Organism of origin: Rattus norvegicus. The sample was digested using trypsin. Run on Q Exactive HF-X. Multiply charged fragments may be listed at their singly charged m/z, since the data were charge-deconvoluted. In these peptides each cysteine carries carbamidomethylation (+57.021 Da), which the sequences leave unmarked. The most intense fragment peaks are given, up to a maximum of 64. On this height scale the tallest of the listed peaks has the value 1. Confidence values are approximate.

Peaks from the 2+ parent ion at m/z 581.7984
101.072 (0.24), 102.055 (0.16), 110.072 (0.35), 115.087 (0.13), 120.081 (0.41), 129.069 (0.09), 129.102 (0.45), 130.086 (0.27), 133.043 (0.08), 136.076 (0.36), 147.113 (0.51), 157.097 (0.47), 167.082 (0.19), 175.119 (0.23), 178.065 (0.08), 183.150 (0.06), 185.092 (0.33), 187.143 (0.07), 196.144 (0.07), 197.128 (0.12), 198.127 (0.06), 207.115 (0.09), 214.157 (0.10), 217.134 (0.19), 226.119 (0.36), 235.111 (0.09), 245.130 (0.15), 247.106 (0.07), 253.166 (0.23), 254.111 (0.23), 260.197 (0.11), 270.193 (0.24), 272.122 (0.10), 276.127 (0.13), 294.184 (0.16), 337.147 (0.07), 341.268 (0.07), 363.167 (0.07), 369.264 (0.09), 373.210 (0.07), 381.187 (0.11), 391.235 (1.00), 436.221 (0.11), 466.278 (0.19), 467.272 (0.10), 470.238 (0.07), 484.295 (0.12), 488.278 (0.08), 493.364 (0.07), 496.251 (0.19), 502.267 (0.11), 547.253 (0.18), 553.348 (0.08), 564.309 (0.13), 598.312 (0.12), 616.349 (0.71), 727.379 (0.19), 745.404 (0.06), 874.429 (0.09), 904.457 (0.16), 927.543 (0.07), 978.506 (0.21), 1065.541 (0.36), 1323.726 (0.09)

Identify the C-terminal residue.
Residue: lysine (K).

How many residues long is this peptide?
The peptide has 10 residues.

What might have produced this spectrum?
PSSFQPQPFK, very high, 99%

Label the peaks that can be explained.
y3 at 391.235, y5 at 616.349, y1 at 147.113, a2 at 157.097, y1-H2O at 129.102, imm. F at 120.081, y9 at 1065.541, internal QP at 226.119, b2 at 185.092, y1-NH3 at 130.086, imm. Q at 101.072, b3-H2O at 254.111, y8 at 978.506, y6-NH3 at 727.379, b2-H2O at 167.082, internal PF-CO at 217.134, b5 at 547.253, y2 at 294.184, internal PF at 245.130, y4-NH3 at 502.267, b3 at 272.122, internal PQPF at 470.238, internal SFQ at 363.167

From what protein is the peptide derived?
Nucleolar protein 6 (Nol6, A0A0G2QC27), residues 1088 to 1097; it is shared, with other genes numbering 2.

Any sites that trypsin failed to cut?
The peptide contains none.

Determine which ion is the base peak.
The signal at m/z 391.235 corresponds to y3, namely the last 3 residues (PFK), charge 1+.